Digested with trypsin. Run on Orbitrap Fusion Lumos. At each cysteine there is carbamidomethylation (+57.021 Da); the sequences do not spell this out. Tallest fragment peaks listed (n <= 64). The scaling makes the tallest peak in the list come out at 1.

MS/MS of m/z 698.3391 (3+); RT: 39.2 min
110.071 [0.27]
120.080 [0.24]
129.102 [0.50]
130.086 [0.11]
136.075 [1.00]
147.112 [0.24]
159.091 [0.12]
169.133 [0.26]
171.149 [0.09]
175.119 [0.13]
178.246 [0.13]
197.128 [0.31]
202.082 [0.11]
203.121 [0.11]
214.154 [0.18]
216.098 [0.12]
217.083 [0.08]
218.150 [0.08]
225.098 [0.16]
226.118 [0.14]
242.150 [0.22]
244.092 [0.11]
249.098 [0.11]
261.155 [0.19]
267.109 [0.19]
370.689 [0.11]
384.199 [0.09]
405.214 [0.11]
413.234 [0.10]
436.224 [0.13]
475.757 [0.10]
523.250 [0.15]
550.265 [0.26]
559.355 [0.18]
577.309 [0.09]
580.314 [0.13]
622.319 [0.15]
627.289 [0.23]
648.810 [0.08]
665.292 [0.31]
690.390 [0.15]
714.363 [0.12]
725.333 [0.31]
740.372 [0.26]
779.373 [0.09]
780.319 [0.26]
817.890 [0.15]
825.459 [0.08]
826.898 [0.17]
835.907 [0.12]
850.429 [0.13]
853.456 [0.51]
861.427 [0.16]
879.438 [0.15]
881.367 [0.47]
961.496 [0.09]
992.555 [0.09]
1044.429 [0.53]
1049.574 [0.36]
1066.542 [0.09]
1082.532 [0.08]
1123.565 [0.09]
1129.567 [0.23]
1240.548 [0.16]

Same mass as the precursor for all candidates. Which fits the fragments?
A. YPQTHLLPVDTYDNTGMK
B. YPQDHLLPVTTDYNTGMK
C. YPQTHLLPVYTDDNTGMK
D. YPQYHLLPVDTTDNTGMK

C, i.e. YPQTHLLPVYTDDNTGMK.

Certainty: almost certain
Ions assigned: y1 (147.112), y4 (436.224), y5 (550.265), y6 (665.292), y7 (780.319), y8 (881.367), y9 (1044.429), y11 (1240.548), b5 (627.289), b6 (740.372), b6^2 (370.689), b7 (853.456), b8^2 (475.757), b9 (1049.574), y1-H2O (129.102), y1-NH3 (130.086), a7 (825.459), int. PV-CO (169.133), int. PV (197.128), int. NT (216.098), int. TD (217.083), int. PQ (226.118), int. PQTHL (577.309), int. PQTHLL (690.390), imm H (110.071), imm Y (136.075)